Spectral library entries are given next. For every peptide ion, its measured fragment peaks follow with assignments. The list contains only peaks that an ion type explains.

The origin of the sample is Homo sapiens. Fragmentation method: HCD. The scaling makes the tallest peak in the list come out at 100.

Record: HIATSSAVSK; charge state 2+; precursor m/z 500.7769
110.07 53 imm H
129.10 28 y1-18
130.09 7 y1-17
147.11 11 y1
173.09 2 internal AT
216.14 9 y2-18
217.12 2 y2-17
223.16 100 a2
234.15 23 y2
240.14 3 internal SAV-18
251.15 62 b2
258.15 4 internal SAV
304.18 18 b3-18
315.21 2 y3-18
333.21 15 y3
345.18 1 internal SSAV
404.25 2 y4
491.29 3 y5
578.31 3 y6
579.29 2 b6-18
650.33 8 b7-18
668.34 12 b7
679.37 10 y7
732.39 8 y8-18
750.40 81 y8
767.41 5 b8
863.49 16 y9
Match confidence: 0.99